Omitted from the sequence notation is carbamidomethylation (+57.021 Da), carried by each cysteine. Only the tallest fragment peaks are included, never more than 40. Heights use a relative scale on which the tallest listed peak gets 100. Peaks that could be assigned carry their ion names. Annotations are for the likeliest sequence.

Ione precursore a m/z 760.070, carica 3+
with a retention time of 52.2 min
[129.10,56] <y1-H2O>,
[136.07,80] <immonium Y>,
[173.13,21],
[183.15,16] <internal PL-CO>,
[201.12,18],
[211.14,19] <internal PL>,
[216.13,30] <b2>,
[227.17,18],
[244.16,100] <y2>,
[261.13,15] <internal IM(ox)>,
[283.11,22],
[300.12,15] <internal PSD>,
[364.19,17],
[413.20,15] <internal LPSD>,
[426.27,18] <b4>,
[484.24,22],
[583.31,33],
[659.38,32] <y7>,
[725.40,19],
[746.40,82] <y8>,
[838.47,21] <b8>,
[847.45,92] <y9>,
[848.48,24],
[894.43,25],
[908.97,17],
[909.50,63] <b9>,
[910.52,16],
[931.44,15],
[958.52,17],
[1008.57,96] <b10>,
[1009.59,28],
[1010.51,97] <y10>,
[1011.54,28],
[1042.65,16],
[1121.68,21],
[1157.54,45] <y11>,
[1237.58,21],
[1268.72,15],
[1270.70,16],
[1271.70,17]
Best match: SKPLPSDIAVIM(ox)YTSGSTGLPK
Estimated probability: 0.99
PTMs: oxidation on M12
Calculated mass: 2277.1926 Da
Bond coverage: 11 of 21
Source protein: Fatty acid CoA ligase Acsl3 (ACSL3, O95573)
Protein positions: 274-295
Organism: Homo sapiens

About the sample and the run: The sample material stems from Homo sapiens. Note that fragmentation was by HCD.